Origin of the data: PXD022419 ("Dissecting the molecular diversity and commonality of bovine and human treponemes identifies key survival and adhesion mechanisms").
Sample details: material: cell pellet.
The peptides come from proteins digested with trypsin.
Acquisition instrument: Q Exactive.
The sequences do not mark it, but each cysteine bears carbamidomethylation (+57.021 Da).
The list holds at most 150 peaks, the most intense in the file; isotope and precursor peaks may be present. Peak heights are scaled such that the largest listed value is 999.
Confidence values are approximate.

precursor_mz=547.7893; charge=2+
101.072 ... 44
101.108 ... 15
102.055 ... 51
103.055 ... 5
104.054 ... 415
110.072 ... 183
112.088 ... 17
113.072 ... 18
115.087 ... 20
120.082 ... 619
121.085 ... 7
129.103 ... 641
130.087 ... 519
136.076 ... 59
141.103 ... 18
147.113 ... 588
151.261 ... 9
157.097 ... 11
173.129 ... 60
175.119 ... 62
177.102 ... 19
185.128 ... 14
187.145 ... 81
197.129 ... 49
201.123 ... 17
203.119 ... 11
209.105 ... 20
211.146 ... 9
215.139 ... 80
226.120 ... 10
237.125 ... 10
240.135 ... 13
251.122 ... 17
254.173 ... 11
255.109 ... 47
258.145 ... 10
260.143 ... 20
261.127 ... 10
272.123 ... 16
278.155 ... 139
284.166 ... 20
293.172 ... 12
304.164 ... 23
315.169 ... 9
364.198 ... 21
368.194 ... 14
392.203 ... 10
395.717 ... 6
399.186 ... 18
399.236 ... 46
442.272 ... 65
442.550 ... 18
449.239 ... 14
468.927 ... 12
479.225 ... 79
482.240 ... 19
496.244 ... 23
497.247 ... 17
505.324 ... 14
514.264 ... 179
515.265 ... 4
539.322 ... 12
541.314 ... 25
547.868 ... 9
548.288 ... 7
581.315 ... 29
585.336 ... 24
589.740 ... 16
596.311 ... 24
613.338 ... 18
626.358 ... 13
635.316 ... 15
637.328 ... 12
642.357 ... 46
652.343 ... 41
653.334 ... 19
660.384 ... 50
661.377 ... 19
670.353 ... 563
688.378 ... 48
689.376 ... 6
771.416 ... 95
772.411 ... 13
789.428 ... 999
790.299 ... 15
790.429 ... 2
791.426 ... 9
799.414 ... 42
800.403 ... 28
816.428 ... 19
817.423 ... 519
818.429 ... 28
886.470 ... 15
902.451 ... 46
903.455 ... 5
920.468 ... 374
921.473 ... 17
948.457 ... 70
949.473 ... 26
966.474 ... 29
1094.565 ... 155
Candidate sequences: {"ELRDVGFMK": 0.99}
PTMs: none
Calculated mass: 1093.5590 Da
Mass error: +4.6 ppm
Share of listed intensity explained: 79%
Bond coverage: 6 of 8
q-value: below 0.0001
Identified fragments:
- 147.113: y1
- 278.155: y2
- 482.240: y4
- 581.315: y5
- 399.236: b3
- 514.264: b4
- 613.338: b5
- 670.353: b6
- 817.423: b7
- 948.457: b8
- 129.103: y1-H2O
- 130.087: y1-NH3
- 260.143: y2-H2O
- 261.127: y2-NH3
- 596.311: b5-NH3
- 652.343: b6-H2O
- 653.334: b6-NH3
- 799.414: b7-H2O
- 800.403: b7-NH3
- 102.055: a1
- 215.139: a2
- 585.336: a5
- 642.357: a6
- 789.428: a7
- 920.468: a8
- 1094.565: precursor
- 157.097: VG internal
- 272.123: DVG internal
- 101.108: immonium K
- 104.054: immonium M
- 112.088: immonium R-NH3
- 120.082: immonium F
- 121.085: immonium F 13C
- 515.265: b4 13C
- 790.429: a7 13C
- 818.429: b7 13C
- 921.473: a8 13C